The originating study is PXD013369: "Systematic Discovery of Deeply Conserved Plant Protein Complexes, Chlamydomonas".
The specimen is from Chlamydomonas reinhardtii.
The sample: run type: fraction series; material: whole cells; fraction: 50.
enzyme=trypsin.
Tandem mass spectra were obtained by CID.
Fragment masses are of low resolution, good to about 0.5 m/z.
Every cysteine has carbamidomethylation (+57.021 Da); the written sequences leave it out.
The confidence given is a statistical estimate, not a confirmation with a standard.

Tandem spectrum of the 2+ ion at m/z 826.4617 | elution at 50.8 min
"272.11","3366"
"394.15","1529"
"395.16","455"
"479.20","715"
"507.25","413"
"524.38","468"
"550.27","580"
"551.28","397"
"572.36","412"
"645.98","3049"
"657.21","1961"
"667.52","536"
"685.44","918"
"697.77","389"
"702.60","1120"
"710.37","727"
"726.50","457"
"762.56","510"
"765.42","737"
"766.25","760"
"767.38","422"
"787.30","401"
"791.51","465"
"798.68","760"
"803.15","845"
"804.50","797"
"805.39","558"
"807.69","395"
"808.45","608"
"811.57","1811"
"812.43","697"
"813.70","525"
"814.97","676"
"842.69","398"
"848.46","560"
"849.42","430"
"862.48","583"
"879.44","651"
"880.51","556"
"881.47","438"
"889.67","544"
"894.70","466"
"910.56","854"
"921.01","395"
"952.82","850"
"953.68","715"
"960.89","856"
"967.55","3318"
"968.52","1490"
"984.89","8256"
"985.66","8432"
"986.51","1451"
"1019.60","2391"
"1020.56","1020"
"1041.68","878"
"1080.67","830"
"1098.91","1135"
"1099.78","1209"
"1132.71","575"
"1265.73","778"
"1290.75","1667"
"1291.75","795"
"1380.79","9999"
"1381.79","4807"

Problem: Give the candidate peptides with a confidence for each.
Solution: TFLPLLGVTSVHDPR
How sure: 99%

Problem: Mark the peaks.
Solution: 272.11 -> y_2; 524.38 -> y_4; 710.37 -> y_6; 811.57 -> y_7; 910.56 -> y_8; 967.55 -> y_9; 1080.67 -> y_10; 1290.75 -> y_12; 645.98 -> y_12++; 702.60 -> y_13++; 572.36 -> b_5; 685.44 -> b_6; 1265.73 -> b_12; 1380.79 -> b_13; 507.25 -> y_4-NH3; 667.52 -> b_6-H2O; 812.43 -> y_7 isotope; 968.52 -> y_9 isotope; 1291.75 -> y_12 isotope; 1381.79 -> b_13 isotope

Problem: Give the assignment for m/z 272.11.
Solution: m/z 272.11 is due to y_2, that is, the last 2 residues (PR), charge 1+.

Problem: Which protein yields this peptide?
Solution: HNH nuclease domain-containing protein (CHLRE_09g403900v5, A8J1M7), residues 188 to 202.